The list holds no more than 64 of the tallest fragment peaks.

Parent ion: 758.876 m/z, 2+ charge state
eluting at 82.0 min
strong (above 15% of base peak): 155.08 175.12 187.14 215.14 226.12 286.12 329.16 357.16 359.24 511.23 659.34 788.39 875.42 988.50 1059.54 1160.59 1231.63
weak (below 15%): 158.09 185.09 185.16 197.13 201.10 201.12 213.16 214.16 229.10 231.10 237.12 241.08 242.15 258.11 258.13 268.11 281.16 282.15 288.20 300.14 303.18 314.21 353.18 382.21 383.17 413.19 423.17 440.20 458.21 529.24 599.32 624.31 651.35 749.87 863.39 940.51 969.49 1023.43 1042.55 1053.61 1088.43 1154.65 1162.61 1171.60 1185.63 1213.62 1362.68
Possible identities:
  GPMATAISENADALR (99%)
PTMs: none; Calculated monoisotopic mass: 1515.7351 Da; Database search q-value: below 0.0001; Protein: Replication protein, putative (SPOA0303, Q5LKS6); Residues: 34-48; Residues the ladder does not order: G1-P2, N10-D12
Peak labels:
m/z 875.42: y8
m/z 1160.59: y11
m/z 988.50: y9
m/z 1059.54: y10
m/z 155.08: b2
m/z 1231.63: y12
m/z 359.24: y3
m/z 175.12: y1
m/z 286.12: b3
m/z 659.34: y6
m/z 511.23: b6-H2O
m/z 788.39: y7
m/z 357.16: b4
m/z 329.16: a4
m/z 440.20: b5-H2O
m/z 268.11: b3-H2O
m/z 529.24: b6
m/z 258.11: int ADA
m/z 458.21: b5
m/z 258.13: a3
m/z 300.14: int PMA
m/z 201.10: int PM-CO
m/z 1213.62: y12-H2O
m/z 201.12: int IS
m/z 749.87: precursor-H2O(2+)
m/z 624.31: b7-H2O
m/z 288.20: y2
m/z 229.10: int PM
m/z 158.09: y1-NH3

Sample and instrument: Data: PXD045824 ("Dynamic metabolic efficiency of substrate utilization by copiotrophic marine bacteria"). Species in the dataset: Alteromonas macleodii and Ruegeria pomeroyi DSS-3. Sample details: strain: DSS-3; material: cells; medium: acetate. Enzyme used for proteolysis: trypsin. Measured on Orbitrap Fusion.